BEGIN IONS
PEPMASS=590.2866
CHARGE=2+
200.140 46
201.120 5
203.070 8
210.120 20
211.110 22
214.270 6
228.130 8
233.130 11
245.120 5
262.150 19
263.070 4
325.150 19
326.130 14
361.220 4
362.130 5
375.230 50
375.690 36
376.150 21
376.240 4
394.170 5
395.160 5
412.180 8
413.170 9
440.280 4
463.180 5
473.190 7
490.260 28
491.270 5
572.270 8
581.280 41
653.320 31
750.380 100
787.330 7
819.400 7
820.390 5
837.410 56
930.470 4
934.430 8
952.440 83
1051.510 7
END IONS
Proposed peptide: QVDSPYDISR
Chance of being right: 0.99
Calculated mass: 1178.5568 Da; Mass error: +1.6 ppm; Bond coverage: 8 of 9; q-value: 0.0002; Source protein: Dolichyl-diphosphooligosaccharide--protein glycosyltransferase subunit 1 (Rpn1, P07153); Position in protein: 380-389; Protein's organism: Rattus norvegicus; Peptide ends: one end was not made by the enzyme
What each peak is:
- 750.380: y6
- 952.440: y8
- 837.410: y7
- 375.230: y3
- 200.140: a2
- 581.280: precursor-H2O(2+)
- 375.690: y6(2+)
- 653.320: y5
- 490.260: y4
- 211.110: b2-NH3
- 376.150: int(PYD)
- 210.120: b2-H2O
- 325.150: b3-H2O
- 262.150: y2
- 326.130: b3-NH3
- 413.170: b4-NH3
- 228.130: b2
- 412.180: b4-H2O
- 934.430: y8-H2O
- 819.400: y7-H2O
- 1051.510: y9
- 787.330: b7-H2O
- 245.120: y2-NH3
- 820.390: y7-NH3
- 463.180: int(DSPY)

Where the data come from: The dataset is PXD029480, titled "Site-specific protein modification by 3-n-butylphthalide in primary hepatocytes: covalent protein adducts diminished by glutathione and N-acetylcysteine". Species: Rattus norvegicus. The protein sample was treated with trypsin for digestion. Run on Q Exactive HF-X.